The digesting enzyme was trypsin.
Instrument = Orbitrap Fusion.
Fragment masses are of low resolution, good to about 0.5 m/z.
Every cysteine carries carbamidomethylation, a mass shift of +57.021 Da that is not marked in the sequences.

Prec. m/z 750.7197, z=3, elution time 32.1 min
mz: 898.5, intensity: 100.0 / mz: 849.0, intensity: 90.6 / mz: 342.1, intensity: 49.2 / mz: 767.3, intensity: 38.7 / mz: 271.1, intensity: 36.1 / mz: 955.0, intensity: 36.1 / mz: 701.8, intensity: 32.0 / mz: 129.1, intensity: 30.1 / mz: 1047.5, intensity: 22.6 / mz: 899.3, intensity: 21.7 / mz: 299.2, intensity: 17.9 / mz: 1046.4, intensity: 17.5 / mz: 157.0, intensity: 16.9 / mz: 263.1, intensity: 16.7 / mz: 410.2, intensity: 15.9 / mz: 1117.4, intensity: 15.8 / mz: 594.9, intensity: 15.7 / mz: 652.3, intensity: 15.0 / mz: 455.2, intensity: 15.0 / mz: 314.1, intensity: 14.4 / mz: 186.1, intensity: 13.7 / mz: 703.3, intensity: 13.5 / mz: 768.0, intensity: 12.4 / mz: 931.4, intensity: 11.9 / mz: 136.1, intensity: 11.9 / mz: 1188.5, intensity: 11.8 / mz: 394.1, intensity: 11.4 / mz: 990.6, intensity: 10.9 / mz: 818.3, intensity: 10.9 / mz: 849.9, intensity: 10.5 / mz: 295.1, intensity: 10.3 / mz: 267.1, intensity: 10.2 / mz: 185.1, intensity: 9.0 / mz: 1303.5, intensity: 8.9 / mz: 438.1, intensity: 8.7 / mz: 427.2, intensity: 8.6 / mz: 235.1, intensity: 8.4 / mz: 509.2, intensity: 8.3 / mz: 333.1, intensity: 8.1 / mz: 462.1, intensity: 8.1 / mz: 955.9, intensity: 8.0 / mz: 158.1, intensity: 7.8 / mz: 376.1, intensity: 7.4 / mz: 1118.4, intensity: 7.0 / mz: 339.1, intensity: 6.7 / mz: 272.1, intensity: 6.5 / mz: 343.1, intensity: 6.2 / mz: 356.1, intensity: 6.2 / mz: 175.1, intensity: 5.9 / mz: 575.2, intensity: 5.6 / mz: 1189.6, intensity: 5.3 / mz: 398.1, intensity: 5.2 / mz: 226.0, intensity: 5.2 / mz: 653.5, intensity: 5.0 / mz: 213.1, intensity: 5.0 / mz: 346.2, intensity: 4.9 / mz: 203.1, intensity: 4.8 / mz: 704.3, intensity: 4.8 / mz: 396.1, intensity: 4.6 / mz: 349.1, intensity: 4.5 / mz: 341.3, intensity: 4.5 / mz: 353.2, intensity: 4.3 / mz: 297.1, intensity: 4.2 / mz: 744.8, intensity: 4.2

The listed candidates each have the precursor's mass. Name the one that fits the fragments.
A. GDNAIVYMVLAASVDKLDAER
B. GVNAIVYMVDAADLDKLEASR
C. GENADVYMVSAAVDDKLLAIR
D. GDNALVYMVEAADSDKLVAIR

The peptide is GVNAIVYMVDAADLDKLEASR (B). Count the b and y ions that match: 1 for A, 25 for B, 1 for C and 2 for D.

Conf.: almost certain
Labelled peaks: 129.1 is a2 | 136.1 is imm Y | 157.0 is b2 | 175.1 is y1 | 271.1 is b3 | 314.1 is a4 | 333.1 is y3 | 342.1 is b4 | 427.2 is a5 | 438.1 is b5-NH3 | 455.2 is b5 | 462.1 is y4 | 575.2 is y5 | 594.9 is y11++ | 652.3 is y12++ | 701.8 is y13++ | 703.3 is y6 | 704.3 is y6 isotope | 744.8 is precursor-H2O+++ | 767.3 is y14++ | 818.3 is y7 | 849.0 is y15++ | 898.5 is y16++ | 931.4 is y8 | 955.0 is y17++ | 990.6 is y18++ | 1046.4 is y9 | 1047.5 is y19++ | 1117.4 is y10 | 1118.4 is y10 isotope | 1188.5 is y11 | 1189.6 is y11 isotope | 1303.5 is y12